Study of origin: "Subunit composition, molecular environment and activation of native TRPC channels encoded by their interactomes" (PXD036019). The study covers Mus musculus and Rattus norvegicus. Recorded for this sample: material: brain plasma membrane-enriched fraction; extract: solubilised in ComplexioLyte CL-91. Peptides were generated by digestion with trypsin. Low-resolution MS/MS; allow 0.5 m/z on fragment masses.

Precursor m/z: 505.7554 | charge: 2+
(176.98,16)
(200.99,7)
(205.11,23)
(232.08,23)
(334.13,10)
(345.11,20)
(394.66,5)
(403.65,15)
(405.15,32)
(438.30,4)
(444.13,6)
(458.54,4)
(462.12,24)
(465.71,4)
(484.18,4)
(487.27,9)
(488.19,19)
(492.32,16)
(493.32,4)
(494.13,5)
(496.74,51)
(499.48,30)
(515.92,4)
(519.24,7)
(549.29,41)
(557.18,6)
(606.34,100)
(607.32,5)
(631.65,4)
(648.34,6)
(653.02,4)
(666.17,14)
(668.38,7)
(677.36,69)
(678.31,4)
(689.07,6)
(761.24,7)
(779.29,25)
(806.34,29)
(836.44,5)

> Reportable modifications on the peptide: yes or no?
No, none to report.

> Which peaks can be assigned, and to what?
y(2) +GR (232.08), y(3) +L (345.11), y(4) +F (492.32), y(5) +G (549.29), y(6) +G (606.34), y(7) +A (677.36), y(8) +E (806.34), y(8)²⁺ (403.65), b(2) +GF (205.11), b(3) +E (334.13), b(4) +A (405.15), b(5) +G (462.12), b(6) +G (519.24), b(7) +F (666.17), b(8) +L (779.29), b(9) +G (836.44), b(5)-H2O (444.13), b(7)-H2O (648.34), b(8)-H2O (761.24), a(2) (176.98), precursor-H2O²⁺ (496.74), y(4)+i (493.32), y(6)+i (607.32), y(7)+i (678.31)

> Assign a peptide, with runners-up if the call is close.
GFEAGGFLGR
Match confidence: confident
Next best: none

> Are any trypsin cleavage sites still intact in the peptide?
Count: 0.